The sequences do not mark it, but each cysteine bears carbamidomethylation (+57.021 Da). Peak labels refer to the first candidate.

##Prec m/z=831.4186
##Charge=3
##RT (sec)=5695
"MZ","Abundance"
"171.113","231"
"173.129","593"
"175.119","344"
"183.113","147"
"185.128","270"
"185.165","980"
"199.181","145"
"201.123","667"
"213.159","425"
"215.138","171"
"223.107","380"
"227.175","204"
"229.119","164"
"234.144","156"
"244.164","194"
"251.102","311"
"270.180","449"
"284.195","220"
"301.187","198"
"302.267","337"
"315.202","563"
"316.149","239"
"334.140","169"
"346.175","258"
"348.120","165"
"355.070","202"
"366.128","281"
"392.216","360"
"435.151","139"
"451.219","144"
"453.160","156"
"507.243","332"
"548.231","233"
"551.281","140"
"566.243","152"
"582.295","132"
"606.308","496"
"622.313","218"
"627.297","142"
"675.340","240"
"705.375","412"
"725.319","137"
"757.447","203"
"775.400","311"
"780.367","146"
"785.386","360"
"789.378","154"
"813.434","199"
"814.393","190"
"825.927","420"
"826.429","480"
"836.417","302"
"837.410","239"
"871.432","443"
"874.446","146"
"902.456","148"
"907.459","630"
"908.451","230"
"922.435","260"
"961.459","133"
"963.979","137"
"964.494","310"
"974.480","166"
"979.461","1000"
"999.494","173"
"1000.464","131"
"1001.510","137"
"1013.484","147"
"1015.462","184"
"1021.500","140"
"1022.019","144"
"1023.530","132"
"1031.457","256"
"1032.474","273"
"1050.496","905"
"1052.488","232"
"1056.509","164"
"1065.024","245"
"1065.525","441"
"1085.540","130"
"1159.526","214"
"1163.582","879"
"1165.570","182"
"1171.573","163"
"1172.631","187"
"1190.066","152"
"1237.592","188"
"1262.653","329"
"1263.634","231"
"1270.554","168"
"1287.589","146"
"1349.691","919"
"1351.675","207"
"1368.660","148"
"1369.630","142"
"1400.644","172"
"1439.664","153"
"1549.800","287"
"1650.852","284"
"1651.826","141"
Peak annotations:
244.164	y2 +PK
301.187	y3 +G
551.281	y5 +SY
622.313	y6 +A
785.386	y7 +Y
922.435	y8 +H
979.461	y9 +G
1050.496	y10 +A
1163.582	y11 +L
582.295	y11²⁺
1262.653	y12 +V
1349.691	y13 +S
675.340	y13²⁺
1549.800	y15 +SI
775.400	y15²⁺
1650.852	y16 +T
825.927	y16²⁺
907.459	y17²⁺ +Y
1021.500	y19²⁺ +N(+0.98)L
1065.024	y20²⁺ +S
1190.066	y22²⁺ +SY
201.123	b2 +LS
451.219	b4 +YS
566.243	b5 +N(+0.98)
961.459	y9-H2O
1032.474	y10-H2O
1056.509	y20-NH3²⁺
183.113	b2-H2O
346.175	b3-H2O
548.231	b5-H2O
173.129	a2
284.195	VLA internal
316.149	SN(+0.98)L internal
348.120	YSN(+0.98)-H2O internal
366.128	YSN(+0.98) internal
453.160	SYSN(+0.98) internal
826.429	y16²⁺+i
1065.525	y20²⁺+i
Proposed peptides:
1) LSYSN(+0.98)LYTSISVLAGHYASYGPK [0.98]
Modified residues: deamidation on N5; Mass error: +2.8 ppm; Bond coverage: 19 of 22; Source protein: Photosystem II 11 kDa protein (PSB, D8LJ72); Taxon: Ectocarpus siliculosus; Precursor neutral mass: 2491.234 Da; Residues whose order the peaks leave open: S9-I10, S19-Y20, P22-K23

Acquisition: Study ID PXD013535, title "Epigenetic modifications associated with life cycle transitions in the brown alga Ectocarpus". Biological source: Ectocarpus siliculosus. Experimental condition: strain: Ec32; material: histones from isolated nuclei; extract: acid-extracted histones, SDS-PAGE gel band, protease digest. Protease for the digest: trypsin. Fragmentation by HCD; spectra measured on Q Exactive HF-X.